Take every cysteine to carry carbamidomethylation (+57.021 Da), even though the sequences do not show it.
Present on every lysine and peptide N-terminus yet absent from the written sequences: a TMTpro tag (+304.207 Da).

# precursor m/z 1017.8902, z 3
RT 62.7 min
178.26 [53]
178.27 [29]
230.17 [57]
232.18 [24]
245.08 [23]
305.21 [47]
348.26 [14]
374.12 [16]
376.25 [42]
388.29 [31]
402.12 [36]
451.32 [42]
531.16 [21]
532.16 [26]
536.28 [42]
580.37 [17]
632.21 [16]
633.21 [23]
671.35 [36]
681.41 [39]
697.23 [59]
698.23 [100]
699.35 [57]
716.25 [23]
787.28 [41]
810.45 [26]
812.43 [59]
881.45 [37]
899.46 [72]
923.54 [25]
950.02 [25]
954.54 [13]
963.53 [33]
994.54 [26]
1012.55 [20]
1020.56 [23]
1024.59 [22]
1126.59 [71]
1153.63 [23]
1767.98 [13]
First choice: ACYLSINPQKDETLETEK, probability 0.99
PTMs: only the fixed ones; Elemental formula: C115[13C]21H222N26[15N]6O43S; Precursor error: +2.4 ppm; Intensity explained: 60%; Bonds covered: 14 of 17; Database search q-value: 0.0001; Protein match: Alpha-centractin (Actr1a, P61164); Location: 221-238; Species: Mus musculus; Order taken from the database: P8-D11
Annotated peaks: 451.32 is y1, 580.37 is y2, 681.41 is y3, 810.45 is y4, 923.54 is y5, 1024.59 is y6, 1153.63 is y7, 963.53 is y11++, 1020.56 is y12++, 376.25 is b1, 536.28 is b2, 699.35 is b3, 812.43 is b4, 899.46 is b5, 1012.55 is b6, 1126.59 is b7, 950.02 is b11++, 954.54 is y11-H2O++, 881.45 is b5-H2O, 994.54 is b6-H2O, 348.26 is a1, 671.35 is a3, 245.08 is internal-DE, 305.21 is intact tag

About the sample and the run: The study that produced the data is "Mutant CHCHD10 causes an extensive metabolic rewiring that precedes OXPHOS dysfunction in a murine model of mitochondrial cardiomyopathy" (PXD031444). Sample from Mus musculus. Conditions of this sample: material: heart. Proteins were proteolysed with trypsin. The fragmentation method was HCD, and the measurements were made on Orbitrap Fusion Lumos.